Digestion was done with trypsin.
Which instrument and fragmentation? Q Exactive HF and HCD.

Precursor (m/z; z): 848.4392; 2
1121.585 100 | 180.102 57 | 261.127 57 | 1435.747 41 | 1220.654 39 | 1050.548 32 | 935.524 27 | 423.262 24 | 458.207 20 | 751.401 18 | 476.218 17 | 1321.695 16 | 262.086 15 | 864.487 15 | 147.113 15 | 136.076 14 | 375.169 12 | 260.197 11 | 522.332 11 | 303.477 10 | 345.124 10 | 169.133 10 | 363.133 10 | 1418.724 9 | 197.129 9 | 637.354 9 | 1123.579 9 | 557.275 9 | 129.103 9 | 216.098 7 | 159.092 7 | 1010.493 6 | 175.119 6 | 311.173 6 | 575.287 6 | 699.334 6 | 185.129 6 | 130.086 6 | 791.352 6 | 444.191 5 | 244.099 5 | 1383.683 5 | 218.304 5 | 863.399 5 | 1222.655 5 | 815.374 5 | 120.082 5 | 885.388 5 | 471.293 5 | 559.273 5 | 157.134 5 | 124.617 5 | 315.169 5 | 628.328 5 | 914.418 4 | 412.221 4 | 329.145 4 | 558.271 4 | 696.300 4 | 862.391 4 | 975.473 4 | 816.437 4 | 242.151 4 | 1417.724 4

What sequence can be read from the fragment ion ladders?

Precursor m/z 848.4392 at 2+ works out to 1694.864 Da neutral mass.

With water plus a proton (19.018) as the starting point, the y ladder from the C-terminus reads:
y1 147.113: +128.095 = K
y2 260.197: +113.084 = L/I
y3 423.262: +163.065 = Y
y4 522.332: +99.070 = V
y5 637.354: +115.022 = D
y6 751.401: +114.047 = N
y7 864.487: +113.086 = L/I
y8 935.524: +71.037 = A
y9 1050.548: +115.024 = D
y10 1121.585: +71.037 = A
y11 1220.654: +99.069 = V
y12 1321.695: +101.041 = T
y13 1435.747: +114.052 = N
End of the y ladder to MH+: 260.12 = a gap, perhaps L/I + M(+15.99), or P + Y

The b series is read from the N-terminus and starts from a proton (1.007):
b2 261.127: +260.120 = a gap, perhaps L/I + M(+15.99), or P + Y
b3 375.169: +114.042 = N
b4 476.218: +101.049 = T
b5 575.287: +99.069 = V

Result: <260.120>NTVADALNDVYLK, incomplete where a mass is shown. Read L as L or I.

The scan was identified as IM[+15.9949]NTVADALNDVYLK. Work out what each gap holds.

IM[+15.9949] weighs 260.119, for the gap of 260.120.
The whole peptide comes to 1694.855 Da, against 1694.864 measured.

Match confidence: secure, 99%
Assigned peaks: y1-H2O 129.103, y1-NH3 130.086, imm(Y) 136.076, y1 147.113, int. AL-CO 157.134, int. AL 185.129, b2-CH4SO 197.129, int. NT 216.098, y2 260.197, b2 261.127, int. M[+15.9949]N 262.086, b3-CH4SO 311.173, int. NTV 315.169, int. NDV 329.145, int. M[+15.9949]NT-H2O 345.124, int. M[+15.9949]NT 363.133, b3 375.169, b4-CH4SO 412.221, y3 423.262, b4-H2O 458.207, b4 476.218, y4 522.332, b5-H2O 557.275, b5 575.287, y5 637.354, y6 751.401, prec-CH4SO^2 816.437, y7 864.487, y8 935.524, y9 1050.548, y10 1121.585, y11 1220.654, y12 1321.695, y13-H2O 1417.724, y13-NH3 1418.724, y13 1435.747